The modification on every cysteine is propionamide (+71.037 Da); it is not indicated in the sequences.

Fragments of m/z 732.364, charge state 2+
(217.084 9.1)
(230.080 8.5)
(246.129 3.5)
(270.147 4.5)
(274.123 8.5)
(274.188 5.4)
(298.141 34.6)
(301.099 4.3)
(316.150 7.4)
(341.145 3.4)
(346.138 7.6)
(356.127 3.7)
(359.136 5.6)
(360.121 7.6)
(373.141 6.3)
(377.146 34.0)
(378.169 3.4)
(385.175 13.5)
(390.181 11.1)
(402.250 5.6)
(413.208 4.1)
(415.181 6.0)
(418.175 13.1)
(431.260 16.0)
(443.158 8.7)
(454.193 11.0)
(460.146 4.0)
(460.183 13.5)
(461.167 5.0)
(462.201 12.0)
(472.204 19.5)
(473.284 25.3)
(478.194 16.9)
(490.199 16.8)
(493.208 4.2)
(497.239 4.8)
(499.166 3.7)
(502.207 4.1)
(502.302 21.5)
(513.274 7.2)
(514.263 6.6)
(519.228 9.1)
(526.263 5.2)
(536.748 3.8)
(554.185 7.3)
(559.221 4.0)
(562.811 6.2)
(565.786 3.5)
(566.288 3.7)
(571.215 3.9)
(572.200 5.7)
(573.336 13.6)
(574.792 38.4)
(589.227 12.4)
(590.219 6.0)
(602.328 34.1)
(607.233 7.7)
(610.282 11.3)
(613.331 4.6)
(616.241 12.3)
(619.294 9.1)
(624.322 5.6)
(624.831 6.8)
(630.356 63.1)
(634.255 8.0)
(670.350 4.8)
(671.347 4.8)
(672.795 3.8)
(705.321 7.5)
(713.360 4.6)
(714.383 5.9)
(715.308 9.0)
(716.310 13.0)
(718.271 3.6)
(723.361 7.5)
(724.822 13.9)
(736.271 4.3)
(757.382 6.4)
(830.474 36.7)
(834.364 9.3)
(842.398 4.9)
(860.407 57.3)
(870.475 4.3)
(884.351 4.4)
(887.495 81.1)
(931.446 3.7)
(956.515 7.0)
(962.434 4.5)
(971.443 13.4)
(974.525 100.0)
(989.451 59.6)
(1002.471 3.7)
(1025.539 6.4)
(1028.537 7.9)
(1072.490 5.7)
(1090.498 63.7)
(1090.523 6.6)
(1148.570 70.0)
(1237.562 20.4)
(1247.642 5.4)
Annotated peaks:
431.260  y4+
502.302  y5+ +A
573.336  y6+ +A
630.356  y7+ +G
830.474  y9+ +VT
887.495  y10+ +G
974.525  y11+ +S
1148.570  y12+ +C
574.792  y12++
1247.642  y13+ +V
624.322  y13++
217.084  b2+ +DT
316.150  b3+ +V
490.199  b4+ +C
634.255  b6+ +SG
834.364  b8+ +VT
962.434  b10+ +GA
613.331  y7-NH3+
714.383  y8-NH3+
870.475  y10-NH3+
956.515  y11-H2O+
565.786  y12-H2O++
566.288  y12-NH3++
298.141  b3-H2O+
559.221  b5-H2O+
616.241  b6-H2O+
715.308  b7-H2O+
462.201  a4+
723.361  precursor-H2O++
246.129  VC-CO internal
274.123  VC internal
418.175  VCSG internal
Top hit: DTVCSGVTGAANVAK 0.99
Modifications: only the fixed ones
Calculated monoisotopic mass: 1462.7086 Da
Intensity explained: 47%
Bonds covered: 9 of 14
Source protein: Perilipin-4 (PLIN4, Q96Q06)
Observed mass: 1462.713 Da
Order not fixed by the main ion series: D1-T2, V7-T8, N12-K15

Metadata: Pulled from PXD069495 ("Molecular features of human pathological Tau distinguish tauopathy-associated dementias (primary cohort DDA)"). Organism of origin: Homo sapiens. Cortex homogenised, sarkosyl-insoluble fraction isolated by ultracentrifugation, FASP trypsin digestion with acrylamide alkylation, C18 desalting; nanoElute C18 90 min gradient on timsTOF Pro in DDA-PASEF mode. Conditions of this sample: material: cerebral cortex; clinical group: chronic traumatic encephalopathy; extract: sarkosyl-insoluble fraction. Digestion was done with trypsin. Spectra were acquired on timsTOF Pro.